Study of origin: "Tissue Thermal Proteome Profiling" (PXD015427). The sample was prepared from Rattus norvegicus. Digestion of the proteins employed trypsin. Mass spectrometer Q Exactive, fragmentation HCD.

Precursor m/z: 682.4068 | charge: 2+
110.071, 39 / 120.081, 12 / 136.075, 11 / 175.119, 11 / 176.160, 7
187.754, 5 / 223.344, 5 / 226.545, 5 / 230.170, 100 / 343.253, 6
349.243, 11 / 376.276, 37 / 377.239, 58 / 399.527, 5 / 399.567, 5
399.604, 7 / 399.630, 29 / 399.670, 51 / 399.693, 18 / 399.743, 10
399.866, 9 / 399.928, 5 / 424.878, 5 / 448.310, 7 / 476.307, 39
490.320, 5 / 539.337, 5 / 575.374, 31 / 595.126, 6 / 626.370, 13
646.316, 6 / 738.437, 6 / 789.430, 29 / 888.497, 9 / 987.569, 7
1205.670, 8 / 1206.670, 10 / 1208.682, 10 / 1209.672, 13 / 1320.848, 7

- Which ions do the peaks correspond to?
  120.081 [imm(F)]; 136.075 [imm(Y)]; 230.170 [tag ion]; 349.243 [a(1)]; 376.276 [y(1)]; 377.239 [b(1)]; 448.310 [a(2)]; 476.307 [b(2)]; 539.337 [y(2)]; 575.374 [b(3)]; 626.370 [y(3)]; 738.437 [b(4)]; 789.430 [y(4)]; 888.497 [y(5)]; 987.569 [y(6)]

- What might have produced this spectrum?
  (tmt)-FVVYSYK(tmt)
P(correct): 0.99

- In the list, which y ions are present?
  y1, y2, y3, y4, y5 and y6.

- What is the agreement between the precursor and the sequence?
  Against the calculated m/z of 682.4049, the error is +2.7 ppm.

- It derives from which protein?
  Glia maturation factor gamma (Gmfg, Q80T18), residues 68 to 74.

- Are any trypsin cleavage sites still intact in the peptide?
  The peptide contains none.